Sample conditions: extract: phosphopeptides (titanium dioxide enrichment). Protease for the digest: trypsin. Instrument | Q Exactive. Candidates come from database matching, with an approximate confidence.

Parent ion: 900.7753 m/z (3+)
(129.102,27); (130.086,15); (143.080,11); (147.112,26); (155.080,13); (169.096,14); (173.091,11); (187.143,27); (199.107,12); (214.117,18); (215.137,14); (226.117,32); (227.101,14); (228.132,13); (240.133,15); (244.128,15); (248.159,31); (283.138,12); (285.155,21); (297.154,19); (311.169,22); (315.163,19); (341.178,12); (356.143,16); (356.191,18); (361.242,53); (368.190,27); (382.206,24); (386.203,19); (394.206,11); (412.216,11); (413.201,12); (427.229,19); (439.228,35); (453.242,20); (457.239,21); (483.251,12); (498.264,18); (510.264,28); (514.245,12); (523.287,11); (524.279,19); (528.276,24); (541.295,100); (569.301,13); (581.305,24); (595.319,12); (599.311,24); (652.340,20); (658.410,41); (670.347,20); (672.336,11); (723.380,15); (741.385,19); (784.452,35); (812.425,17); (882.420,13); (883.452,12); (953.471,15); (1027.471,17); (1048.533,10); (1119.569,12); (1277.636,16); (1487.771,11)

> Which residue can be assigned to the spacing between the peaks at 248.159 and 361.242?
With a residue mass of 113.084, leucine or isoleucine (L/I) matches the gap of 113.083.

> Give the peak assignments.
147.11 -> y1+ +K | 248.16 -> y2+ +T | 361.24 -> y3+ +L | 658.41 -> y6+ +PTV | 882.42 -> y8+ +GS(+79.97) | 953.47 -> y9+ +A | 173.09 -> b2+ +AT | 244.13 -> b3+ +A | 315.16 -> b4+ +A | 386.20 -> b5+ +A | 457.24 -> b6+ +A | 528.28 -> b7+ +A | 599.31 -> b8+ +A | 670.35 -> b9+ +A | 741.39 -> b10+ +A | 812.43 -> b11+ +A | 883.45 -> b12+ +A | 129.10 -> y1-H2O+ | 130.09 -> y1-NH3+ | 784.45 -> y8-H3PO4+ | 155.08 -> b2-H2O+ | 226.12 -> b3-H2O+ | 297.15 -> b4-H2O+ | 368.19 -> b5-H2O+ | 439.23 -> b6-H2O+ | 510.26 -> b7-H2O+ | 581.31 -> b8-H2O+ | 652.34 -> b9-H2O+ | 723.38 -> b10-H2O+ | 143.08 -> int(AA) | 187.14 -> int(LT-CO) | 199.11 -> int(PT) | 214.12 -> int(AAA) | 215.14 -> int(LT) | 285.16 -> int(AAAA)

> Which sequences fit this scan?
ATAAAAAAAAAASVASASSSSTAGS(+79.97)PTVLTK, probability 0.99

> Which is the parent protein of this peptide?
Inner centromere protein (Incenp, Q9WU62), residues 123 to 153.